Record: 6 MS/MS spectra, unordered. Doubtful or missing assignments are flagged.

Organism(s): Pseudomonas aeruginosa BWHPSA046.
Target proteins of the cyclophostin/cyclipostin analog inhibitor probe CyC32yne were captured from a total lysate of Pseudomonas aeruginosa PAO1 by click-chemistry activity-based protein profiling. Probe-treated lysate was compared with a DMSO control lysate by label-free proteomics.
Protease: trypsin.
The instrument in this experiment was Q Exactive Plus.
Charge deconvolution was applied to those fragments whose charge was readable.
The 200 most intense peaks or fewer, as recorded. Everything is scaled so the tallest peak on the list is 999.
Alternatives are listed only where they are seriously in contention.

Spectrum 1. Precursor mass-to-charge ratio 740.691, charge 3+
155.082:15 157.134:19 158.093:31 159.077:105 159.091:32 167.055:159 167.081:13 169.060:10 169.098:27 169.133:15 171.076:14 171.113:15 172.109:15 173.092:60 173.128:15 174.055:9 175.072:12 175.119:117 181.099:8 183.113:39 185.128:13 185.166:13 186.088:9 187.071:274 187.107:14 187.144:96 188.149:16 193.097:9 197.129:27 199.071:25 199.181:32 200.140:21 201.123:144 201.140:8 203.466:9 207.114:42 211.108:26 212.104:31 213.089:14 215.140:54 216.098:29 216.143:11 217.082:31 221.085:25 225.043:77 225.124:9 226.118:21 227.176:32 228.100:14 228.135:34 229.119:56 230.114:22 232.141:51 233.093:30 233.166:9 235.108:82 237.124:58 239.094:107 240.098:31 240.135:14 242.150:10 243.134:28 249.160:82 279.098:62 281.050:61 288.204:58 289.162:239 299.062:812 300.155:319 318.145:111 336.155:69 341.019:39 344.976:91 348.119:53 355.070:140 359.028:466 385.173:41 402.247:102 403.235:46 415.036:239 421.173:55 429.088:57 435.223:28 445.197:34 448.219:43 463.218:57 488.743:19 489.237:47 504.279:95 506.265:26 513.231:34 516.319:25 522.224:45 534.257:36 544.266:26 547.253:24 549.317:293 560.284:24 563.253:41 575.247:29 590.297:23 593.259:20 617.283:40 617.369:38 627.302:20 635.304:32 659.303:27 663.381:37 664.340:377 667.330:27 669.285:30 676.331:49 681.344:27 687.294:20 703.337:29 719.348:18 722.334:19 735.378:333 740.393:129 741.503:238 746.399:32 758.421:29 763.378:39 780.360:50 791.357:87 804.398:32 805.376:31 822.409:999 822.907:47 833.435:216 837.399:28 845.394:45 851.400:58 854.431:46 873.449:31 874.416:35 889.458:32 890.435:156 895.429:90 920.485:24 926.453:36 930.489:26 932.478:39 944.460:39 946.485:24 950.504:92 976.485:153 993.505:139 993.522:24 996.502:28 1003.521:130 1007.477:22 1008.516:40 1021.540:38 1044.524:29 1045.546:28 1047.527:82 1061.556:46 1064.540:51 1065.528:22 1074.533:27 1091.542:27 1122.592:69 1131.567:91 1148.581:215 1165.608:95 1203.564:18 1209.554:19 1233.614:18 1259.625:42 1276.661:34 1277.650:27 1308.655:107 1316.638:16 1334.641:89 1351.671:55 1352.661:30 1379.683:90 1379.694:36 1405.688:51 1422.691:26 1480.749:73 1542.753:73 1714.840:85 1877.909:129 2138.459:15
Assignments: 175.119 (y1), 232.141 (y2), 289.162 (y3), 402.247 (y4), 549.317 (y5), 664.340 (y6), 735.378 (y7), 822.409 (y8), 993.505 (y9), 1064.540 (y10), 1165.608 (y11), 1351.671 (y13), 676.331 (y13(2+)), 1422.691 (y14), 187.071 (b2), 300.155 (b3), 463.218 (b4), 534.257 (b5), 635.304 (b6), 158.093 (y1-NH3), 804.398 (y8-H2O), 805.376 (y8-NH3), 976.485 (y9-NH3), 488.743 (y9-NH3(2+)), 1047.527 (y10-NH3), 1148.581 (y11-NH3), 1334.641 (y13-NH3), 667.330 (y13-H2O(2+)), 703.337 (y14-NH3(2+)), 169.060 (b2-H2O), 780.360 (b7-H2O), 851.400 (b8-H2O), 1209.554 (b12-H2O), 159.077 (a2), 435.223 (a4), 155.082 (int. AT-H2O), 171.113 (int. IG), 173.092 (int. AT), 207.114 (int. YA-CO), 215.140 (int. EL-CO), 225.124 (int. EL-H2O), 228.135 (int. IGG), 235.108 (int. YA), 243.134 (int. EL), 318.145 (int. YAT-H2O), 336.155 (int. YAT), 421.173 (int. YAGE), 216.143 (int. EL-CO+i)
Top candidate: GELYATYAGETAK[+43.0058]SADFIGGR [0.90]

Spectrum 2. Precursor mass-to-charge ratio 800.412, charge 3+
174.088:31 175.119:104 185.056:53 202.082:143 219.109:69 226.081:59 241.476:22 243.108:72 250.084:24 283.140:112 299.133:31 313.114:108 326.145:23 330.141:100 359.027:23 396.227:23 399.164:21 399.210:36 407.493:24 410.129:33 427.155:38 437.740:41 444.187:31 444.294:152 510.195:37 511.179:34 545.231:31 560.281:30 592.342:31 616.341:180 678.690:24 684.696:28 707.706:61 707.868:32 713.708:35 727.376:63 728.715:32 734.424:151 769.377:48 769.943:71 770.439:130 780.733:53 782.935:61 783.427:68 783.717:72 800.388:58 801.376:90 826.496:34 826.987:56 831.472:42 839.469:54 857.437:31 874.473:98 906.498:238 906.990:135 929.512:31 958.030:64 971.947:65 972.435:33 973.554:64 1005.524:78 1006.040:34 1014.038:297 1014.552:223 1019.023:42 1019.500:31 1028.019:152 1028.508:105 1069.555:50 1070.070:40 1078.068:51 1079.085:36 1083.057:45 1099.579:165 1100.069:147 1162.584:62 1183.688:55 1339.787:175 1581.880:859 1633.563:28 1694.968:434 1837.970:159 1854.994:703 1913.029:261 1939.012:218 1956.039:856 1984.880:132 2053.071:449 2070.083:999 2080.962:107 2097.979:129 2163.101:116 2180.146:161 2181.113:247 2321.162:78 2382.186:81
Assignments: no assignments
Top candidate: none found

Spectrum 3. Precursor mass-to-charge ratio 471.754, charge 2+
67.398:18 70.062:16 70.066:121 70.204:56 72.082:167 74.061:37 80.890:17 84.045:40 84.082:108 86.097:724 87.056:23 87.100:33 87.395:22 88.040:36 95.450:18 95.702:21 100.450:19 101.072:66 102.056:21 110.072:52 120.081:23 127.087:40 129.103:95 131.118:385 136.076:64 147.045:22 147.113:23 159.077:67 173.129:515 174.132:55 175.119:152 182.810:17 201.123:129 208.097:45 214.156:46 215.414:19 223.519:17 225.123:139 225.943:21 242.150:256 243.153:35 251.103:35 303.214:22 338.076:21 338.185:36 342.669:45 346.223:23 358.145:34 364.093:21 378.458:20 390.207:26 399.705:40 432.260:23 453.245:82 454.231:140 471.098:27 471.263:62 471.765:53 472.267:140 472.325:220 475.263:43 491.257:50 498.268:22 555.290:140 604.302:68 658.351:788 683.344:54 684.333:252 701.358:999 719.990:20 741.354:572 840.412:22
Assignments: 175.119 (y1), 346.223 (y2), 475.263 (y3), 604.302 (y4), 701.358 (y5), 242.150 (b2), 683.344 (y5-H2O), 684.333 (y5-NH3), 342.669 (y5-NH3(2+)), 225.123 (b2-NH3), 214.156 (a2), 70.066 (Imm-P), 84.045 (Imm-E-H2O), 86.097 (Imm-L/I), 101.072 (Imm-Q), 102.056 (Imm-E), 87.100 (Imm-L/I+i), 243.153 (b2+i)
Top candidate: LQPEEK[+43.0058]R [0.90]

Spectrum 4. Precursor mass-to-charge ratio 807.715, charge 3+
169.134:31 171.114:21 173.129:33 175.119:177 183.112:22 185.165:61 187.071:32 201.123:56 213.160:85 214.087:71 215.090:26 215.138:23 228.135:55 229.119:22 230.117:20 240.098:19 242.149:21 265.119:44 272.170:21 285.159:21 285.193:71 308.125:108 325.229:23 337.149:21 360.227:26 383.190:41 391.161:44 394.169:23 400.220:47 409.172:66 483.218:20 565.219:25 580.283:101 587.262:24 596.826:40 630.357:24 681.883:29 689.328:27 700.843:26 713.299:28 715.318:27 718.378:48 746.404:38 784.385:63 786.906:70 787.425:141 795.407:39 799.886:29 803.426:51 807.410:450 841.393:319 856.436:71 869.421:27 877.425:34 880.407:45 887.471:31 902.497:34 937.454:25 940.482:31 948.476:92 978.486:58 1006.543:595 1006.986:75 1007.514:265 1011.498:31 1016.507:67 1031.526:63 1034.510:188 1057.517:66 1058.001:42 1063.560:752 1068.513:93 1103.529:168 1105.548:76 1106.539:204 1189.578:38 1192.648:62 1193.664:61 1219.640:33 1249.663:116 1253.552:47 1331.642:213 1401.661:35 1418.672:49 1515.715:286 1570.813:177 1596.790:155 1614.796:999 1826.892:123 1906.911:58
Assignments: 175.119 (y1), 630.357 (y6), 1063.560 (y10), 1249.663 (y12), 681.883 (y13(2+)), 746.404 (y14(2+)), 856.436 (y16(2+)), 1826.892 (y17), 978.486 (y18(2+)), 1006.986 (y19(2+)), 1057.517 (y20(2+)), 308.125 (b3), 409.172 (b4), 391.161 (b4-H2O)
Top candidate: SGYTGEDGYEISVPAAH[+57.0215]AEALAR [0.35]; or SGYTGEDGYE[+57.0215]ISVPAAHAEALAR [0.25]

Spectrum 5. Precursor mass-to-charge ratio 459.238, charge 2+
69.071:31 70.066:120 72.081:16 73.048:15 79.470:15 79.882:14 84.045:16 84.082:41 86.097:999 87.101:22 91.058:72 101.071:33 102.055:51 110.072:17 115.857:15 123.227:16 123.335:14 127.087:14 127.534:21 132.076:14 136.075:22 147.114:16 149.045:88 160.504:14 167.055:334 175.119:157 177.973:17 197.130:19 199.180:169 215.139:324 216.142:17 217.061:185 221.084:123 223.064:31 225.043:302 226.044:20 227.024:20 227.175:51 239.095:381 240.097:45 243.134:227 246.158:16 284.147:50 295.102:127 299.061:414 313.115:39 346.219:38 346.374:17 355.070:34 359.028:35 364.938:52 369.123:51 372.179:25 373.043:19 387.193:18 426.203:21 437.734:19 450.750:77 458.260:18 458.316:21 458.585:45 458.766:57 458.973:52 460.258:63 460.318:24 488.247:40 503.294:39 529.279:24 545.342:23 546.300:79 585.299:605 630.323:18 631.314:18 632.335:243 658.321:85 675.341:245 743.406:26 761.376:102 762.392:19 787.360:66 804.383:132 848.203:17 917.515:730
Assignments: 175.119 (y1), 346.219 (y2), 546.300 (y4), 675.341 (y5), 804.383 (y6), 243.134 (b2), 372.179 (b3), 787.360 (y6-NH3), 215.139 (a2), 84.045 (Imm-E-H2O), 86.097 (Imm-L/I), 102.055 (Imm-E), 87.101 (Imm-L/I+i), 216.142 (a2+i)
Top candidate: IEEAEK[+43.0058]R [0.90]

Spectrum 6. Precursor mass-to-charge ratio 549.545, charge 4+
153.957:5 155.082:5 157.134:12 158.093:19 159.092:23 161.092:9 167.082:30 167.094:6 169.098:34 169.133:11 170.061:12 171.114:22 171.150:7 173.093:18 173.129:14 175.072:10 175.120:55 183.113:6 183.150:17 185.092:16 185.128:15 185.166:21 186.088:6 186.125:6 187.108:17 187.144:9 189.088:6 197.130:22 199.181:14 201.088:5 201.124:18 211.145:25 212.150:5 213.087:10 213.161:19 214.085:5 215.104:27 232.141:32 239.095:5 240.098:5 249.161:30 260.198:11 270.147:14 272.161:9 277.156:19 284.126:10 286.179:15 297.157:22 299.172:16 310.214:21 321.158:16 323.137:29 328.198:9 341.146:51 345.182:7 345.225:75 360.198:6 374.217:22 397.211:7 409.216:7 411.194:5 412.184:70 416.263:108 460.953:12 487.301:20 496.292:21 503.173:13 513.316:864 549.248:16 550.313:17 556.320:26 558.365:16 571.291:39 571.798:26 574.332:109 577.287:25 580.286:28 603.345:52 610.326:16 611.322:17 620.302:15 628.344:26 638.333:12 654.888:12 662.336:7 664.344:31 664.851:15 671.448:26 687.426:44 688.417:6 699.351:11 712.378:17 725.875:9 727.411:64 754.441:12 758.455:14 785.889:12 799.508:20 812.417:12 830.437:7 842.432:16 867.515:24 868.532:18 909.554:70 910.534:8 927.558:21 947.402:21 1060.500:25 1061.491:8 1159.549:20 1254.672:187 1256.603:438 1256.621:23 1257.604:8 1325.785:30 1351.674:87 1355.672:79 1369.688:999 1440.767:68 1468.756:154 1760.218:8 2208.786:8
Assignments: 175.120 (y1), 232.141 (y2), 345.225 (y3), 416.263 (y4), 513.316 (y5), 628.344 (y6), 727.411 (y7), 171.114 (b1), 867.515 (b7), 1254.672 (b11), 1369.688 (b12), 1468.756 (b13), 158.093 (y1-NH3), 328.198 (y3-NH3), 496.292 (y5-NH3), 611.322 (y6-NH3), 1351.674 (b12-H2O), 725.875 (b13-H2O(2+)), 1440.767 (a13), 157.134 (int. AL-CO), 169.098 (int. PA), 169.133 (int. PV-CO), 185.092 (int. DP-CO), 185.128 (int. AL), 185.166 (int. VL-CO), 187.108 (int. DV-CO), 197.130 (int. PV), 213.087 (int. DP), 213.161 (int. VL), 215.104 (int. DV), 284.126 (int. DPA), 310.214 (int. PVL), 397.211 (int. DPAL)
Top candidate: [+57.0215]-IPVLHLHGSQDDVVDPALGR [0.20]; or IPVLHLH[+57.0215]GSQDDVVDPALGR [0.20]; or IPVLH[+57.0215]LHGSQDDVVDPALGR [0.20]; or IPVLHLHGSQD[+57.0215]DVVDPALGR [0.05]